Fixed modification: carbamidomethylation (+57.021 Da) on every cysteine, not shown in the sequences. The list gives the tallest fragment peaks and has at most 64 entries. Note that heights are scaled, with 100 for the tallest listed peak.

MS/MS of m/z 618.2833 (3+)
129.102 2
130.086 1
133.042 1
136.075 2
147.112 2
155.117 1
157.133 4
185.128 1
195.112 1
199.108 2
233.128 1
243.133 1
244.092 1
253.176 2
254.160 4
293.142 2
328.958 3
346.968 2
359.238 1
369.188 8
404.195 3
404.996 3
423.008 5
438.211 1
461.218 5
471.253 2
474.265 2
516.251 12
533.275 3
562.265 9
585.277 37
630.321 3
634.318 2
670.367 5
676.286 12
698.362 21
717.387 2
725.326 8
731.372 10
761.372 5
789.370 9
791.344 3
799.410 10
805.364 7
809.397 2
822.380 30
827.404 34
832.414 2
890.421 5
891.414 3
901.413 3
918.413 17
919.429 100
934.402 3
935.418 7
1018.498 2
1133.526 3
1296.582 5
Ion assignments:
ion	m/z
y3	359.238
y4	474.265
y6	717.387
y7	832.414
y8	1018.498
y9	1133.526
y10	1296.582
b2	185.128
a2	157.133
imm(Y)	136.075
Proposed sequence: ALNEEYDWDKDDALR [highly likely, 90%]
Elemental formula: C80H117N21O30
Precursor mass error: +0.3 ppm
Matched intensity: 5%
Bond coverage: 8 of 14
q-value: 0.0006
Precursor neutral mass: 1851.828 Da
Residues whose order the peaks leave open: A1-L2, N3-E5, K10-D11, A13-R15

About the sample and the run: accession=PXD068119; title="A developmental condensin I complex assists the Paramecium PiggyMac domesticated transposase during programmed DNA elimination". The material is from Paramecium tetraurelia. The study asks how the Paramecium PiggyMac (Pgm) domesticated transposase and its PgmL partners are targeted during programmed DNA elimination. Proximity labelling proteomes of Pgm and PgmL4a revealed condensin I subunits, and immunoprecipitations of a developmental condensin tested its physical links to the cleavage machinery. Cleavage enzyme: trypsin. Measured on timsTOF Pro 2.